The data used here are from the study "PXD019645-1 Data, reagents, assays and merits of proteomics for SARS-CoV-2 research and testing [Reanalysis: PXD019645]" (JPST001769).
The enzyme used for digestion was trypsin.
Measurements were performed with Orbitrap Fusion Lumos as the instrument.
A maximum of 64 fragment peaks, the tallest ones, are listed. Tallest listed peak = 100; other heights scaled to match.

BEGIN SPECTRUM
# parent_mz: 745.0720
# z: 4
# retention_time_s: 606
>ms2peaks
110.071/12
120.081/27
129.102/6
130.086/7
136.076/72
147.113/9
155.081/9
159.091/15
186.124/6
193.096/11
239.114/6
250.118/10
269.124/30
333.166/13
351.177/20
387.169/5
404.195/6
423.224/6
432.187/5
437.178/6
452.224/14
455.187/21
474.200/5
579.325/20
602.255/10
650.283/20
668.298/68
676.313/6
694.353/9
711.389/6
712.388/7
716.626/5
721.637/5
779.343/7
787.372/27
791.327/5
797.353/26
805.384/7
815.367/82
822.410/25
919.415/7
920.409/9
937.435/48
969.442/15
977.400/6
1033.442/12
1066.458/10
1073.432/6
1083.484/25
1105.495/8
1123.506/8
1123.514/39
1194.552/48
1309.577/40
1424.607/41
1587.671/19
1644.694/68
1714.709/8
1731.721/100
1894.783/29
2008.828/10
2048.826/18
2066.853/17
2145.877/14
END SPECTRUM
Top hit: NVHTTDFPGNYSGYDDAWDQDRFEK (99%)
PTMs: none
Elemental formula: C131H177N35O46
Error: +0.1 ppm
Matched intensity: 89%
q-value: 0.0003
Marked peaks:
110.07  Imm-H
120.08  Imm-F
129.10  y_1-H2O
130.09  y_1-NH3
136.08  Imm-Y
147.11  y_1
155.08  internal-PG
159.09  Imm-W
186.12  a_2
239.11  internal-HT
269.12  internal-PGN
333.17  b_3-H2O
351.18  b_3
423.22  y_3
432.19  internal-PGNY
452.22  b_4
455.19  internal-HTTD
579.33  y_4
650.28  b_6-H2O
668.30  b_6
694.35  y_5
721.64  y_18(3+)
787.37  a_7
797.35  b_7-H2O
805.38  y_6-NH3
815.37  b_7
822.41  y_6
920.41  y_7-NH3
937.44  y_7
969.44  b_9
1066.46  b_10-NH3
1073.43  y_18-NH3(2+)
1083.48  b_10
1105.50  y_8-H2O
1123.51  y_8
1194.55  y_9
1309.58  y_10
1424.61  y_11
1587.67  y_12
1644.69  y_13
1714.71  y_14-NH3
1731.72  y_14
1894.78  y_15
2008.83  y_16
2048.83  y_17-NH3
2145.88  y_18-NH3